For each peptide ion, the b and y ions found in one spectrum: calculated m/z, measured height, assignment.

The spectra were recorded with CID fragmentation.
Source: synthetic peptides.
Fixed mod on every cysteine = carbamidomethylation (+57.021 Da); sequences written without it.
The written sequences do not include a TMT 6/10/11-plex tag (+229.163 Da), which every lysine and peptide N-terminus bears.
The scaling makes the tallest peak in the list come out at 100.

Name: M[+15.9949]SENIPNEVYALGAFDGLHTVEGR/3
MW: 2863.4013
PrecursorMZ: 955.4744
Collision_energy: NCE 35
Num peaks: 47
361.183 6 y3
377.206 3 b1
406.225 1 y7^2
434.735 5 y8^2
460.251 5 y4
492.249 1 y9^2
561.299 15 y5
565.783 4 y10^2
593.280 2 b3
601.302 4 y11^2
629.812 35 y12^2
686.354 7 y13^2
698.358 27 y6
707.323 7 b4
721.873 6 y14^2
803.405 17 y15^2
811.442 7 y7
820.407 100 b5
852.939 2 y16^2
868.464 31 y8
917.460 5 b6
974.482 2 y18^2
983.490 19 y9
1023.008 13 y19^2
1031.503 9 b7
1079.550 3 y20^2
1130.559 29 y10
1136.572 3 y21^2
1152.562 16 b19^2
1160.546 7 b8
1201.596 17 y11
1203.086 10 b20^2
1244.609 9 y23^2
1252.620 12 b21^2
1258.617 52 y12
1259.614 39 b9
1317.141 24 b22^2
1345.652 7 b23^2
1371.702 15 y13
1422.677 4 b10
1442.739 10 y14
1493.714 5 b11
1605.802 9 y15
1606.798 13 b12
1663.820 2 b13
1734.857 2 b14
1947.956 1 y18

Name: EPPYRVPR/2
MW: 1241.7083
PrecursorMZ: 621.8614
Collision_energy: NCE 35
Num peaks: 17
272.172 4 y2
359.213 68 b1
371.240 3 y3
394.232 3 y6^2
436.745 11 b5^2
442.759 100 y7^2
456.266 4 b2
486.279 4 b6^2
527.341 2 y4
534.806 4 b7^2
553.318 1 b3
716.382 2 b4
787.457 3 y6
872.483 3 b5
884.510 62 y7
971.551 3 b6
1068.604 3 b7

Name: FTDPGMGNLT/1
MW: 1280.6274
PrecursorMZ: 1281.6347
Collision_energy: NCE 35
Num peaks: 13
377.239 2 b1
478.286 4 b2
592.276 2 y6
593.313 100 b3
689.329 28 y7
690.366 1 b4
747.387 4 b5
804.356 1 y8
878.428 12 b6
905.403 2 y9
935.449 6 b7
1049.492 21 b8
1162.576 42 b9

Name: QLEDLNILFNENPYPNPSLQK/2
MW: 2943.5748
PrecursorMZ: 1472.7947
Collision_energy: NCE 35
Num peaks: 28
471.313 4 b2
504.334 7 y2
600.355 10 b3
617.418 7 y3
704.450 3 y4
715.382 48 b4
801.503 58 y5
828.466 19 b5
915.546 8 y6
942.509 53 b6
1012.599 100 y7
1055.593 58 b7
1115.607 1 y17^2
1168.677 52 b8
1175.662 12 y8
1237.642 1 y19^2
1272.715 94 y9
1315.746 30 b9
1386.758 32 y10
1429.789 18 b10
1515.800 10 y11
1558.831 28 b11
1629.843 24 y12
1672.874 50 b12
1769.927 4 b13
1776.912 22 y13
1889.996 20 y14
1932.990 25 b14

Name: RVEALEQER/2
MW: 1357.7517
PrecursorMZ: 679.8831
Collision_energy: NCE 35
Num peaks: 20
304.162 3 y2
343.213 4 b4^2
386.271 31 b1
399.755 3 b5^2
432.220 62 y3
464.277 11 b6^2
485.340 9 b2
528.306 19 b7^2
561.263 4 y4
592.827 56 b8^2
614.382 59 b3
674.347 6 y5
685.419 4 b4
745.384 79 y6
798.503 14 b5
874.427 20 y7
927.546 94 b6
973.495 64 y8
1055.605 13 b7
1184.647 100 b8